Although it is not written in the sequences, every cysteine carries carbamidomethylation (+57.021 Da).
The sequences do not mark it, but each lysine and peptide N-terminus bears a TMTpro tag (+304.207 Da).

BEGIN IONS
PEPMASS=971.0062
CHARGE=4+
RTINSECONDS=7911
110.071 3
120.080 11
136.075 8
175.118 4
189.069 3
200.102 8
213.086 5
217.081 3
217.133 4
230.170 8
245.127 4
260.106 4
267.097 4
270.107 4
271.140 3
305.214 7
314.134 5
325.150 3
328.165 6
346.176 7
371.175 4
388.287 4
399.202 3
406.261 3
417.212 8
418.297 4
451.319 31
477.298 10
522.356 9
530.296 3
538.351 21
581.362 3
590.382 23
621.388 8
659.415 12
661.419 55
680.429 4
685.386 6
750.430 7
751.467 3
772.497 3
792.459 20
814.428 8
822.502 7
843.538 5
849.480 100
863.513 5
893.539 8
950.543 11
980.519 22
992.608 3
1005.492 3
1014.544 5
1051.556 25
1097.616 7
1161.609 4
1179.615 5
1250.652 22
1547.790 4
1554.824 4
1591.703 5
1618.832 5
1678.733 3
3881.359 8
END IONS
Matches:
1. TAIAMGMAQALGPDTPFTAIAGSEIFSLEM[Oxidation]SK 0.99
Modifications: oxidation on M30 | Elemental formula: C159[13C]14H280N36[15N]4O53S3 | Calculated mass: 3879.9958 Da | Mass error: -0.0 ppm | Bond coverage: 18 of 31 | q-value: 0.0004 | Protein match: RuvB-like 2 (Ruvbl2, Q9WTM5) | Location: 84-115 | Neutral mass: 3879.996 Da | Order not fixed by the main ion series: L11-I20, G22-I25, S27-L28
Peak identities:
| m/z | ion |
|---|---|
| 849.480 | b6 |
| 661.419 | b4 |
| 451.319 | y1 |
| 1051.556 | b8 |
| 590.382 | b3 |
| 1250.652 | b10 |
| 980.519 | b7 |
| 538.351 | y2 |
| 792.459 | b5 |
| 950.543 | y6-64 |
| 120.080 | imm(F) |
| 477.298 | b2 |
| 621.388 | y3-64 |
| 417.212 | internal-PFTA |
| 200.102 | internal-AQ |
| 814.428 | y4 |
| 750.430 | y4-64 |
| 346.176 | internal-TPF |
| 1097.616 | y7-64 |
| 305.214 | intact tag |
| 685.386 | y3 |
| 328.165 | internal-TPF-18 |
| 1179.615 | b9 |
| 863.513 | y5-64 |
| 213.086 | internal-PD |
| 1014.544 | y6 |
| 1618.832 | y12 |
| 314.134 | internal-PDT |
| 270.107 | internal-GPD |
| 217.133 | internal-PF-28 |
| 1554.824 | y12-64 |
| 260.106 | internal-AMG |
| 245.127 | internal-PF |
| 1547.790 | y11 |
| 1161.609 | y7 |
| 399.202 | y4-17^2 |
| 530.296 | internal-PFTAI |
| 189.069 | internal-MG |
| 271.140 | internal-AQA |
| 217.081 | internal-DT |
| 406.261 | b1 |

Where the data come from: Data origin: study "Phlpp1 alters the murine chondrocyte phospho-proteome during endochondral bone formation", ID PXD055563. Sample: Mus musculus. Conditions of this sample: material: chondrocytes; extract: total protein (unenriched); fraction: 03. Proteolysis was carried out with trypsin. Instrument used: Orbitrap Fusion Lumos.